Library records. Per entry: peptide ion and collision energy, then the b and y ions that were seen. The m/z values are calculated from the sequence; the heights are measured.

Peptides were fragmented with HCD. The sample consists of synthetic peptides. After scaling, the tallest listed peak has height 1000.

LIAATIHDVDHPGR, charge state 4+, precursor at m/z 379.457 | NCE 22
165.100 67 [y3²⁺]
175.119 87 [y1]
227.175 137 [b2]
329.193 140 [y3]
382.860 160 [y10³⁺]
406.539 201 [y11³⁺]
430.218 1000 [y12³⁺]
466.252 73 [y4]
466.720 272 [y8²⁺]
467.913 187 [y13³⁺]
523.262 143 [y9²⁺]
573.786 318 [y10²⁺]
609.305 158 [y11²⁺]

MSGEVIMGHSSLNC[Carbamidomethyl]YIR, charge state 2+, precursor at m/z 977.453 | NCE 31
175.119 154 [y1]
219.080 126 [b2]
276.101 39 [b3]
288.203 26 [y2]
405.144 403 [b4]
451.266 24 [y3]
504.212 301 [b5]
575.277 88 [y9²⁺]
603.788 109 [y10²⁺]
611.297 39 [y4]
617.296 132 [b6]
669.308 172 [y11²⁺]
725.340 113 [y5]
725.850 234 [y12²⁺]
775.384 170 [y13²⁺]
838.424 100 [y6]
868.416 96 [y15²⁺]
911.932 111 [y16²⁺]
925.456 291 [y7]
942.417 98 [b9]
1012.488 715 [y8]
1029.449 32 [b10]
1116.481 23 [b11]
1149.547 464 [y9]
1206.568 982 [y10]
1337.609 1000 [y11]
1450.693 495 [y12]
1549.761 76 [y13]

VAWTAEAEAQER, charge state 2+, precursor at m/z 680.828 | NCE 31
171.113 186 [b2]
175.119 110 [y1]
304.162 65 [y2]
357.192 167 [b3]
416.693 6 [y7²⁺]
432.220 96 [y3]
452.212 12 [y8²⁺]
458.240 138 [b4]
502.736 17 [y9²⁺]
503.257 310 [y4]
529.277 43 [b5]
595.775 102 [y10²⁺]
631.294 8 [y11²⁺]
632.300 344 [y5]
658.320 28 [b6]
703.337 595 [y6]
729.357 14 [b7]
832.380 755 [y7]
858.399 5 [b8]
903.417 1000 [y8]
1004.464 902 [y9]
1190.544 176 [y10]
1261.581 49 [y11]

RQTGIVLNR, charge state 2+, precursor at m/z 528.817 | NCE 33
175.119 1000 [y1]
285.167 60 [b2]
289.162 57 [y2]
386.215 60 [b3]
402.246 75 [y3]
441.761 75 [b8²⁺]
443.236 64 [b4]
501.314 159 [y4]
556.320 433 [b5]
655.389 803 [b6]
671.420 255 [y6]
768.473 466 [b7]
772.468 439 [y7]
882.516 586 [b8]
900.526 834 [y8]

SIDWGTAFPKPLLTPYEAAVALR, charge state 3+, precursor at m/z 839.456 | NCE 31
175.119 93 [y1]
201.123 135 [b2]
288.203 33 [y2]
316.150 244 [b3]
359.240 89 [y3]
458.309 104 [y4]
495.274 582 [y9²⁺]
502.230 82 [b4]
529.346 150 [y5]
545.798 159 [y10²⁺]
559.251 61 [b5]
600.383 270 [y6]
660.299 47 [b6]
707.409 104 [y13²⁺]
729.425 335 [y7]
771.456 68 [y14²⁺]
819.983 225 [y15²⁺]
878.404 88 [b8]
892.489 227 [y8]
893.517 245 [y16²⁺]
929.035 82 [y17²⁺]
979.559 93 [y18²⁺]
989.541 1000 [y9]
1008.070 294 [y19²⁺]
1090.589 212 [y10]
1101.109 99 [y20²⁺]
1158.623 95 [y21²⁺]
1203.673 99 [y11]
1316.757 25 [y12]
1413.810 240 [y13]
1426.773 22 [b13]
1527.821 65 [b14]
1638.958 42 [y15]

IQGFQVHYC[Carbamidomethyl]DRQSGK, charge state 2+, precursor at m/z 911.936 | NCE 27
446.240 83 [b4]
575.326 440 [y5]
673.367 145 [b6]
689.320 127 [y11²⁺]
762.854 112 [y12²⁺]
791.365 1000 [y13²⁺]
810.426 469 [b7]
838.884 251 [b14²⁺]
850.384 217 [y7]
855.394 344 [y14²⁺]
973.489 247 [b8]
1013.447 482 [y8]
1133.520 91 [b9]
1150.506 801 [y9]
1248.547 351 [b10]
1249.574 396 [y10]

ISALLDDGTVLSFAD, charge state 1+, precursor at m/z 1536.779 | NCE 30
272.160 631 [b3]
385.245 1000 [b4]
498.329 250 [b5]
552.266 189 [y5]
613.356 290 [b6]
728.383 468 [b7]
886.452 317 [b9]
985.520 267 [b10]

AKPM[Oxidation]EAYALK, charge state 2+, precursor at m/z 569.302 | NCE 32
147.113 116 [y1]
200.139 148 [b2]
260.197 42 [y2]
297.192 2 [b3]
322.657 2 [b6²⁺]
331.234 23 [y3]
404.189 2 [b7²⁺]
421.210 4 [y7²⁺]
439.707 2 [b8²⁺]
444.228 1 [b4]
469.736 1000 [y8²⁺]
494.297 25 [y4]
533.784 47 [y9²⁺]
565.334 31 [y5]
573.270 3 [b5]
644.307 6 [b6]
694.377 59 [y6]
807.371 13 [b7]
841.412 44 [y7]
878.408 27 [b8]
938.465 284 [y8]
991.492 10 [b9]

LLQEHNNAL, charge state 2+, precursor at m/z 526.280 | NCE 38
132.102 1000 [y1]
203.139 402 [y2]
227.175 999 [b2]
311.171 25 [b5²⁺]
355.234 178 [b3]
368.193 129 [b6²⁺]
425.214 117 [b7²⁺]
431.225 39 [y4]
484.277 75 [b4]
568.284 725 [y5]
621.336 247 [b5]
697.326 164 [y6]
735.378 367 [b6]
825.385 306 [y7]
849.421 427 [b7]
920.458 153 [b8]
938.469 214 [y8]

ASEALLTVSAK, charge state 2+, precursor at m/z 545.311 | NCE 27
147.113 236 [y1]
159.076 424 [b2]
218.150 98 [y2]
288.119 348 [b3]
305.182 260 [y3]
359.156 425 [b4]
366.237 23 [y7²⁺]
404.250 220 [y4]
466.277 40 [y9²⁺]
472.240 218 [b5]
505.298 742 [y5]
509.793 218 [y10²⁺]
585.324 73 [b6]
618.382 1000 [y6]
731.466 615 [y7]
802.503 628 [y8]
931.546 324 [y9]
1018.578 76 [y10]